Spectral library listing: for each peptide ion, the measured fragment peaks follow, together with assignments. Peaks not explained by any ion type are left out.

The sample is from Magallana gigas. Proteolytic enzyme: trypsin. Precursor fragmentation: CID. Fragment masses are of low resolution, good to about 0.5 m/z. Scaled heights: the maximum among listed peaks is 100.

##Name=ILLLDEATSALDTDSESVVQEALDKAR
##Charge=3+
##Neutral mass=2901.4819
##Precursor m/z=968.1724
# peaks
340.21   3 = b(3) | 374.27   3 = y(3) | 568.42   4 = b(5) | 655.29   4 = y(6)-H2O | 697.24   5 = b(6) | 750.40   2 = b(7)-H2O | 768.37   6 = b(7) | 774.06   4 = y(14)^2+ | 824.69   17 = y(15)^2+ | 851.38   8 = b(8)-H2O
852.48   2 = b(8)-H2O iso1 | 869.43   8 = b(8) | 870.29   2 = b(8) iso1 | 882.01   43 = y(16)^2+ | 893.07   31 = y(25)^3+ | 938.49   67 = y(17)^2+ | 956.53   21 = b(9) | 1009.35   11 = b(10)-H2O or y(19)-NH3^2+ | 1017.59   69 = y(19)^2+ | 1027.54   8 = b(10)
1028.40   3 = b(10) iso1 | 1029.55   5 = y(9) | 1068.28   87 = y(20)^2+ | 1094.83   11 = y(21)-H2O^2+ or y(21)-NH3^2+ | 1103.60   33 = y(21)^2+ | 1140.56   10 = b(11) | 1141.48   5 = b(11) iso1 | 1159.23   11 = y(22)-H2O^2+ | 1168.05   20 = y(22)^2+ | 1207.77   3 = b(23)^2+
1215.67   3 = y(11) | 1225.89   100 = y(23)^2+ | 1255.49   3 = b(12) | 1256.44   2 = b(12) iso1 | 1282.13   31 = y(24)^2+ | 1338.91   48 = y(25)^2+ | 1431.67   2 = y(13)
Match confidence: 0.99